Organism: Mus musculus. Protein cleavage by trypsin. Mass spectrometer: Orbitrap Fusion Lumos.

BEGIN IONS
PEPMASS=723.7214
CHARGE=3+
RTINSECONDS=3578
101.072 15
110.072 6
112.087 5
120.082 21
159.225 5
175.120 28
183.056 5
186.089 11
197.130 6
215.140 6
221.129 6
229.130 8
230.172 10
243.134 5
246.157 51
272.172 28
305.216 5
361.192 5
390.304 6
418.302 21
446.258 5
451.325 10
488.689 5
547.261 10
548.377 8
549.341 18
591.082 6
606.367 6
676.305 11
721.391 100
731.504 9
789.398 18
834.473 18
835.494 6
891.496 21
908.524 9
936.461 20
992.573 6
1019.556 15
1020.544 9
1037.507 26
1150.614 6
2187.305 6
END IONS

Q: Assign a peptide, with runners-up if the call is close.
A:
#1 (+304.21)-LMGDLGQLTFLEWDAR - confident

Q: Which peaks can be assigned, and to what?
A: imm. Q at 101.072 | imm. R-NH3 at 112.087 | imm. F at 120.082 | y1 at 175.120 | internal GQ at 186.089 | internal LT-H2O at 197.130 | internal LT at 215.140 | y2-NH3 at 229.130 | internal LE at 243.134 | y2 at 246.157 | whole tag at 305.216 | a1 at 390.304 | b1 at 418.302 | y4 at 547.261 | b2 at 549.341 | b3 at 606.367 | y5 at 676.305 | b4 at 721.391 | y6 at 789.398 | b5 at 834.473 | b6 at 891.496 | y7 at 936.461 | b7 at 1019.556 | y8 at 1037.507